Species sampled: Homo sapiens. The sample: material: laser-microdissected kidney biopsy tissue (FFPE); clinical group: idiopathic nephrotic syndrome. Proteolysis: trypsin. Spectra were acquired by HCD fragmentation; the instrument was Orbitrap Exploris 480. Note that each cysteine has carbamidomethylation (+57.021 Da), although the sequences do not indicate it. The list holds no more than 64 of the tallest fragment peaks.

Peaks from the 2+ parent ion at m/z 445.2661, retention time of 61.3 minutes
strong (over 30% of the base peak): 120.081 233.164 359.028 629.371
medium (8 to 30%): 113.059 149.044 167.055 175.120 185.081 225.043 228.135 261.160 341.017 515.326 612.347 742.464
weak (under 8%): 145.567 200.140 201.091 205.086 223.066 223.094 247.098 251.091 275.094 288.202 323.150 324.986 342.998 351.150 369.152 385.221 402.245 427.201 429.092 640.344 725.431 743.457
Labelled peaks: imm F (120.081) | y1 (175.120) | internal LN-CO (200.140) | internal LN (228.135) | a2 (233.164) | b2 (261.160) | y2 (288.202) | y3-NH3 (385.221) | y3 (402.245) | y4 (515.326) | y5-NH3 (612.347) | y5 (629.371) | y6-NH3 (725.431) | y6 (742.464)
Sequence: FLNLNLR
Certainty: 99%
Chemical formula: C41H68N12O10
Mass error: -0.5 ppm
Bonds covered: 6 of 6
Species: Homo sapiens
Precursor neutral mass: 888.518 Da
Order not fixed by the main ion series: none